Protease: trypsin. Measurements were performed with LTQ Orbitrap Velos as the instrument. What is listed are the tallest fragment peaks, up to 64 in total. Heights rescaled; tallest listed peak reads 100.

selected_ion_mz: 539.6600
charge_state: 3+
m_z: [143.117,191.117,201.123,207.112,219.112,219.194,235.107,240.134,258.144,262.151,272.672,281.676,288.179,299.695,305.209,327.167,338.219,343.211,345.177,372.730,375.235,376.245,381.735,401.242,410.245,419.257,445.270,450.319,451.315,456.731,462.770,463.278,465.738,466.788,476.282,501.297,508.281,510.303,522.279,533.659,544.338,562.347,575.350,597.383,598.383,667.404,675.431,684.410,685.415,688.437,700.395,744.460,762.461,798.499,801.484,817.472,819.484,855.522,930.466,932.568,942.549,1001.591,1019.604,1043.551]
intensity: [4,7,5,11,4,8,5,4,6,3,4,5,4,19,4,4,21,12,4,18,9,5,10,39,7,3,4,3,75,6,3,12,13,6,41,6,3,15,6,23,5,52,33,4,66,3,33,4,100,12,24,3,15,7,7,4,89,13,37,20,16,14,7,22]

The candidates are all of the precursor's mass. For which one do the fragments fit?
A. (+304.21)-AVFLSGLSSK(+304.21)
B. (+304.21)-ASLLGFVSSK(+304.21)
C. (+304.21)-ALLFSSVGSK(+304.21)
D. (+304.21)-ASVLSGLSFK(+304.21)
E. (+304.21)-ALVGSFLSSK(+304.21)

The answer is D, (+304.21)-ASVLSGLSFK(+304.21). Count the b and y ions that match: 2 for A, 3 for B, 3 for C, 16 for D and 2 for E.

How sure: fairly confident
Ion assignments: 451.315: y1, 598.383: y2, 299.695: y2^2+, 685.415: y3, 343.211: y3^2+, 798.499: y4, 855.522: y5, 942.549: y6, 376.245: b1, 463.278: b2, 562.347: b3, 675.431: b4, 762.461: b5, 819.484: b6, 932.568: b7, 1019.604: b8, 667.404: y3-H2O, 419.257: y5-H2O^2+, 462.770: y6-H2O^2+, 445.270: b2-H2O, 544.338: b3-H2O, 1001.591: b8-H2O, 533.659: precursor-H2O^3+, 201.123: internal LS, 207.112: internal SF-CO, 235.107: internal SF, 240.134: internal LSG-H2O, 258.144: internal LSG, 345.177: internal SGLS, 305.209: cleaved tag